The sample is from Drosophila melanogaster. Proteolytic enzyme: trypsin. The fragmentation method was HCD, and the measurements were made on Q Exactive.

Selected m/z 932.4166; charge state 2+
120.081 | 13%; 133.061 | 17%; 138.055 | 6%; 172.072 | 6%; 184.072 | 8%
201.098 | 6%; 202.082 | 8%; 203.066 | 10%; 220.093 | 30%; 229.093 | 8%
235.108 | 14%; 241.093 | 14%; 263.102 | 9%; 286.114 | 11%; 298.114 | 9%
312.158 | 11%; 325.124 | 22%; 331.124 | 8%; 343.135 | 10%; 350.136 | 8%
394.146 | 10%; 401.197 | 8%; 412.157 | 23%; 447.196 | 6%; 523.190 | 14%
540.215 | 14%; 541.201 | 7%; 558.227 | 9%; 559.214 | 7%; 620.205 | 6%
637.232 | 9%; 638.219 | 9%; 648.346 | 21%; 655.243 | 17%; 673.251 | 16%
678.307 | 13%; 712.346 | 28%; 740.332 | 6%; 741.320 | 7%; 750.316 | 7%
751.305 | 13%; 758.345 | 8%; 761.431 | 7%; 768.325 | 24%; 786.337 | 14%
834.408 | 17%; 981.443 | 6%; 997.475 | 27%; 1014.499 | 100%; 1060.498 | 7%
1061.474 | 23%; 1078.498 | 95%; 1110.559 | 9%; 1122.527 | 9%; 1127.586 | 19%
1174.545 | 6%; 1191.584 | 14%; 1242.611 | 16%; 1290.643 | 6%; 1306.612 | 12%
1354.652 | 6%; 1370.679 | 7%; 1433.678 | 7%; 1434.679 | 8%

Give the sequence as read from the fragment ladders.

The neutral mass of the precursor (m/z 932.4166, 2+) is 1862.819 Da.

y ladder (C-terminus first), start = water + proton (19.018):
y1 133.061: +114.043 = N
y2 220.093: +87.032 = S
y 678.307: +458.214 = an open gap
y 834.408: +156.101 = R
y 981.443: +147.035 = M(+15.99)
y 1078.498: +97.055 = P
y 1191.584: +113.086 = L/I
y 1306.612: +115.028 = D
y 1434.679: +128.067 = Q
Mass difference, last y ion to MH+: 429.15 = an open gap

In the b series, reading runs from the N-terminus and begins at a proton (1.007):
b 172.072: +171.065 = a gap that could be G + N
b 229.093: +57.021 = G
b 286.114: +57.021 = G
b 343.135: +57.021 = G
b 558.227: +215.092 = a gap that could be N + T, or Q + S
b 673.251: +115.024 = D
b 786.337: +113.086 = L/I

b 343.135 plus y 1434.679 differs from the neutral mass plus two protons by 87.02 = S

Sequence with mass gaps: [171.065]GGGSQDLPM[Oxidation]R[458.214]SN. I and L are not distinguished.

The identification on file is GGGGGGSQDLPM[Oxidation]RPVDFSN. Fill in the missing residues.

171.065: GGG, 171.064 by calculation
458.214: PVDF, 458.217 by calculation
Peptide mass: 1862.822 Da (calculated).

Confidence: 0.98
Identified fragments: imm. F (120.081), y1+ (133.061), b3+ (172.072), a4+ (201.098), y2-H2O+ (202.082), y2-NH3+ (203.066), y2+ (220.093), b4+ (229.093), int. FS (235.108), int. DF (263.102), b5+ (286.114), int. PVD (312.158), b6-H2O+ (325.124), int. SQD (331.124), b6+ (343.135), y3-NH3+ (350.136), int. PM[Oxidation]R (401.197), b7-H2O+ (412.157), b8-H2O+ (540.215), b8-NH3+ (541.201), b8+ (558.227), b9-H2O+ (655.243), b9+ (673.251), y6+ (678.307), int. PM[Oxidation]RPVD (712.346), b16-H2O++ (740.332), a10+ (758.345), b10-H2O+ (768.325), b10+ (786.337), y7+ (834.408), y8+ (981.443), y9-CH4SO+ (1014.499), y9-H2O+ (1060.498), y9-NH3+ (1061.474), y9+ (1078.498), b13-CH4SO+ (1122.527), y10-CH4SO+ (1127.586), y10-NH3+ (1174.545), y10+ (1191.584), y11-CH4SO+ (1242.611), y11+ (1306.612), b16-CH4SO+ (1433.678), y12+ (1434.679)